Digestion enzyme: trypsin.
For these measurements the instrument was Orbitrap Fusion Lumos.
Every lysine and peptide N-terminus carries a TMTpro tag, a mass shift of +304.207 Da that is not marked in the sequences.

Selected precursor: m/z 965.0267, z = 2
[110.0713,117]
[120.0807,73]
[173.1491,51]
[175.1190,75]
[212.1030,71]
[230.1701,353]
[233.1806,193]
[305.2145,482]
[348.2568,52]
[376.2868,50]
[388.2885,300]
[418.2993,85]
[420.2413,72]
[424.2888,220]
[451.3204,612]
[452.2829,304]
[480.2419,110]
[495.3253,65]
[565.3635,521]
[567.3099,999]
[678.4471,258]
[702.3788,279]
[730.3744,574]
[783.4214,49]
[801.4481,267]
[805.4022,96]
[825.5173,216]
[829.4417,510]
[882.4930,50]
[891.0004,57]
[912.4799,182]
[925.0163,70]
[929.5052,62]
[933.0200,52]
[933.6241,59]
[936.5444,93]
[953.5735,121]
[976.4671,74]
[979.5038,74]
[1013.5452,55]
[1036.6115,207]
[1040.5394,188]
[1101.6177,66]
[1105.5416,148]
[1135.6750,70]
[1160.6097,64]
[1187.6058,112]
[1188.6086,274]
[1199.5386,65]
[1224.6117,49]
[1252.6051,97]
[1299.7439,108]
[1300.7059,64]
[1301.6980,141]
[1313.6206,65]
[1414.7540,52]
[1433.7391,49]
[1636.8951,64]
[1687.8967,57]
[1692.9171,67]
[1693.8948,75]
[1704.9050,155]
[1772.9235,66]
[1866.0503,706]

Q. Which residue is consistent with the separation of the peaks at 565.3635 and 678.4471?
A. Subtraction gives 113.0836, which matches the residue mass of leucine or isoleucine (L/I) (113.0841).

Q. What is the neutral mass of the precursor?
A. 1928.039 Da, which is the difference m/z − 1.00728 multiplied by 2.

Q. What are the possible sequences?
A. FDYVM(ox)QFLNK 0.99

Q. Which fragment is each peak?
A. 120.0807 -> F immonium, 305.2145 -> intact tag, 424.2888 -> a1, 451.3204 -> y1, 452.2829 -> b1, 565.3635 -> y2, 567.3099 -> b2, 678.4471 -> y3, 702.3788 -> a3, 730.3744 -> b3, 801.4481 -> a4, 825.5173 -> y4, 829.4417 -> b4, 912.4799 -> b5-CH4SO, 933.0200 -> precursor-CH4SO++, 936.5444 -> y5-NH3, 953.5735 -> y5, 1036.6115 -> y6-CH4SO, 1040.5394 -> b6-CH4SO, 1135.6750 -> y7-CH4SO, 1187.6058 -> b7-CH4SO

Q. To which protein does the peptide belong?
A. Glutaminase kidney isoform, mitochondrial (Gls, D3Z7P3), residues 360 to 369.

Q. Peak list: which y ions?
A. y1, y2, y3, y4 and y5.

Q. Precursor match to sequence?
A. Theoretical m/z = 965.0254, thus error = +1.3 ppm.

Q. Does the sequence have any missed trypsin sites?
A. None present.